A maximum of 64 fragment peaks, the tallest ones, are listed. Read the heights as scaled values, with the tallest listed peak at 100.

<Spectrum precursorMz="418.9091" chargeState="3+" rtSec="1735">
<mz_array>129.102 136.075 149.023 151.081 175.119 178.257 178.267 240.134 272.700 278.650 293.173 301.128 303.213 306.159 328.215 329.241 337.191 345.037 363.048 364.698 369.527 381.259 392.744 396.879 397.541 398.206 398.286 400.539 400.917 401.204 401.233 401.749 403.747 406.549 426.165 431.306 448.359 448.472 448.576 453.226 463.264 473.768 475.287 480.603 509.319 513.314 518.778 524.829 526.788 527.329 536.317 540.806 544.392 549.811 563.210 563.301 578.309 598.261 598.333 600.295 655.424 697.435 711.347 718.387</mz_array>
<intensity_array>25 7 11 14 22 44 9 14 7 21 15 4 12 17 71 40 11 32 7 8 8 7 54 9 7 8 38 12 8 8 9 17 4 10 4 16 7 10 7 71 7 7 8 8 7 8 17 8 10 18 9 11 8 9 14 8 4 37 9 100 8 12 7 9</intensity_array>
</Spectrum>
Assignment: RLKEKFFMR
Certainty: firm, 99%
PTMs: none
Formula: C58H95N17O12S
Precursor error: -1.0 ppm
Backbone bonds with an ion: 7 of 8
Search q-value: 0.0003
Source protein: Son of sevenless homolog 1 (SOS1, Q07889)
Taxon: Homo sapiens
Marked peaks: 175.119 y1; 306.159 y2; 328.215 b5++; 364.698 y5++; 381.259 b3-NH3; 392.744 b6-H2O++; 398.286 b3; 401.749 b6++; 453.226 y3; 475.287 b7++; 509.319 b4-H2O; 527.329 b4; 540.806 b8++; 549.811 y8++; 600.295 y4; 655.424 b5
Probably mixed in: RYYDILKKR, 3+, precursor 418.92. Ions: 303.213 y2; 431.306 y3; 544.392 y4; 598.261 b4; 711.347 b5

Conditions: The sample comes from Homo sapiens. Undigested sample; no protease applied. How were the spectra acquired? On Orbitrap Fusion Lumos, using CID.